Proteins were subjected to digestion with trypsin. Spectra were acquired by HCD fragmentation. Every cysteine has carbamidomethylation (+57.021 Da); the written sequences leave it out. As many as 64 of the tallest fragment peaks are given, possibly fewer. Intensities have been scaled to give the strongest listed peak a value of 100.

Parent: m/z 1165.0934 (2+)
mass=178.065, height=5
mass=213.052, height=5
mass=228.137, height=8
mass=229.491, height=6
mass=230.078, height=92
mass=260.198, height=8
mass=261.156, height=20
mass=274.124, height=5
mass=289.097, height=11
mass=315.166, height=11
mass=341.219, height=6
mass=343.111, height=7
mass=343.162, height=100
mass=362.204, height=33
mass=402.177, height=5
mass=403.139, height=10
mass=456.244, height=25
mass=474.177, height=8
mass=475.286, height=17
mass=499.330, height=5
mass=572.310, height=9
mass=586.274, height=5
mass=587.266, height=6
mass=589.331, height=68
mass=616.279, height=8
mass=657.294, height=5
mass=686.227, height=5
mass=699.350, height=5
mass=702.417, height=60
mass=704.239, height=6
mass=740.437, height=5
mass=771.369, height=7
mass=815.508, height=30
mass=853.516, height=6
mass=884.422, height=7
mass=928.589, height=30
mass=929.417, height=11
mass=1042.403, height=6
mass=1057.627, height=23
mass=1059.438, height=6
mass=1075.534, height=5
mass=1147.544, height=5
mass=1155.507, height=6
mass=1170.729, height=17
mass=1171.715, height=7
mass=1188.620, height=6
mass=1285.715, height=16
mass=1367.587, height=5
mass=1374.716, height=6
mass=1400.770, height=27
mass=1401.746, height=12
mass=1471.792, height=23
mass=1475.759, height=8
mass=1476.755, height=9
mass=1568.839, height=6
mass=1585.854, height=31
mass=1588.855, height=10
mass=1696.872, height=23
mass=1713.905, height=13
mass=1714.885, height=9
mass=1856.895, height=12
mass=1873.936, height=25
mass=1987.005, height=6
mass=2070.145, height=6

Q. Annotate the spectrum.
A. 213.052 b2-NH3, 228.137 int. NL, 230.078 b2, 261.156 y2, 274.124 int. LC, 289.097 int. CQ, 315.166 a3, 341.219 int. NLL, 343.162 b3, 362.204 y3, 403.139 int. CQN, 456.244 b4, 474.177 int. CQNA, 475.286 y4, 572.310 y5-NH3, 589.331 y5, 616.279 b5, 702.417 y6, 815.508 y7, 928.589 y8, 929.417 b8, 1057.627 y9, 1170.729 y10, 1285.715 y11, 1400.770 y12, 1471.792 y13, 1568.839 y14-NH3, 1585.854 y14, 1696.872 y15-NH3, 1713.905 y15, 1856.895 y16-NH3, 1873.936 y16, 1987.005 y17

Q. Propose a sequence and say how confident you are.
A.
* DNLLCQNADDLELIINLTNK	very strong
Probable co-eluting peptide: KIEGVNVLTSVIESAQDVADLK/2 at m/z 1164.64, with 260.198 y2, 740.437 b7, 853.516 b8, 1075.534 y10, 1188.620 y11, 1374.716 y13, 1475.759 y14, 1588.855 y15